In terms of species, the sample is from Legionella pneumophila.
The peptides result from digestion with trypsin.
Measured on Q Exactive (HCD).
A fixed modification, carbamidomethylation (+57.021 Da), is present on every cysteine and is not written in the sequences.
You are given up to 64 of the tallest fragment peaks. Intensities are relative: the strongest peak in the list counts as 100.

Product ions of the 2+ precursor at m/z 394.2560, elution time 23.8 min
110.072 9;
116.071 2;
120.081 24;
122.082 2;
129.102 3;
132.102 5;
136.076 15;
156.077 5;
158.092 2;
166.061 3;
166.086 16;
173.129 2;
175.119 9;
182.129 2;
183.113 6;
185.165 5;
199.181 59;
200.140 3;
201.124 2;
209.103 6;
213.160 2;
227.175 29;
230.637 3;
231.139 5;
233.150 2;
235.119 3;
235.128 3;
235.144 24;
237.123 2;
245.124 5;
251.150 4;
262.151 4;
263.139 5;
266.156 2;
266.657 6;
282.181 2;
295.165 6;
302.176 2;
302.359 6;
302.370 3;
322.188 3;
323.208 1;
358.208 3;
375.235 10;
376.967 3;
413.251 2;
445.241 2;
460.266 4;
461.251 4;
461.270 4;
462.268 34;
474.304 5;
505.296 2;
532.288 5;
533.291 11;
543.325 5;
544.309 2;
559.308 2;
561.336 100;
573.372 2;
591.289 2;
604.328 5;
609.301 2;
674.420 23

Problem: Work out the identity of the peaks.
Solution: y1 175.119; y2 262.151; y3 375.235; y4 462.268; y5 561.336; y6 674.420; b2 227.175; y1-17 158.092; y2-17 245.124; y3-17 358.208; y4-17 445.241; y5-18 543.325; y5-17 544.309; a2 199.181; internal SI-28 173.129; internal SI-18 183.113; internal LV-28 185.165; internal SI 201.124; internal LV 213.160

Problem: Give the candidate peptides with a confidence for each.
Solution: ILVSISR
Reliability: 0.99